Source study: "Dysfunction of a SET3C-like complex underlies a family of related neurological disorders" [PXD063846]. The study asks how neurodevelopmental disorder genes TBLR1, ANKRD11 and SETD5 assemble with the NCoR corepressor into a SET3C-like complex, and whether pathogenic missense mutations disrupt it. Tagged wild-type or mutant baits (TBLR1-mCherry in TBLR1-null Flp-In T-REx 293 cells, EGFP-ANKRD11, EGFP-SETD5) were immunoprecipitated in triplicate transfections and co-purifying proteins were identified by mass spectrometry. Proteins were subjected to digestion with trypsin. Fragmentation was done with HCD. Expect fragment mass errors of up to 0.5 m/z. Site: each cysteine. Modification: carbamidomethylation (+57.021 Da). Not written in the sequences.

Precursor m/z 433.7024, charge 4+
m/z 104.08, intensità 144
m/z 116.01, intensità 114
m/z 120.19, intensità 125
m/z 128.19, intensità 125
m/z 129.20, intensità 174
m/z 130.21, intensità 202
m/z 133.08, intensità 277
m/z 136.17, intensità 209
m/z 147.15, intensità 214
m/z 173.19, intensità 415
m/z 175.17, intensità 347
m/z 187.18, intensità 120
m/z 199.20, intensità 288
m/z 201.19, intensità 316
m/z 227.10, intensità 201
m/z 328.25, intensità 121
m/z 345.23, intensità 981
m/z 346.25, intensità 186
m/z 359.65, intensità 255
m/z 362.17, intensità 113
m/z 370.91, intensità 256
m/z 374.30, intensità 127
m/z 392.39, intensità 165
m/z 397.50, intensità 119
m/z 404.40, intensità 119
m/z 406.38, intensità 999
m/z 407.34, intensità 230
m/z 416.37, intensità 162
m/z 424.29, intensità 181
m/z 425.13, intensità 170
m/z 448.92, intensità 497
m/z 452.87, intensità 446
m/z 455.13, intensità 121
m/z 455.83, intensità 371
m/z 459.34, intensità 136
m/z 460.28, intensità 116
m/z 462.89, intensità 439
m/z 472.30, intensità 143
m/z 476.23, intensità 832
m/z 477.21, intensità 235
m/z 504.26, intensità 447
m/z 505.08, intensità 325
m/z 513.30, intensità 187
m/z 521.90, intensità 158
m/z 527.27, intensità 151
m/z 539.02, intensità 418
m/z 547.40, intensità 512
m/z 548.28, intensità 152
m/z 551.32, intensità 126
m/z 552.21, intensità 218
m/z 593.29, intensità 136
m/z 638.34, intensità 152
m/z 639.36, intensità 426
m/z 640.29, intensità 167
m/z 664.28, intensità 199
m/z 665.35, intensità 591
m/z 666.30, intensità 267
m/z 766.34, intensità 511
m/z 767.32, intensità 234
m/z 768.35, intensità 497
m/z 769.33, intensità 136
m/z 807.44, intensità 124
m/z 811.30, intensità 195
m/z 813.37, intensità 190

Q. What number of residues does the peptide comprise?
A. 15 residues.

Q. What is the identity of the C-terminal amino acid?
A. Arginine [R].

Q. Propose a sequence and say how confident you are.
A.
- NHM(ox)HFGAITCAMGIR (confidence 99%)

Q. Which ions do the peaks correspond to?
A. 175.17 (y1), 345.23 (y3), 173.19 (y3++), 476.23 (y4), 547.40 (y5), 370.91 (b6++), 811.30 (b7), 406.38 (b7++), 462.89 (b8++), 513.30 (b9++), 593.29 (b10++), 328.25 (y3-NH3), 104.08 (imm(M)), 120.19 (imm(F)), 477.21 (y4 isotope), 548.28 (y5 isotope)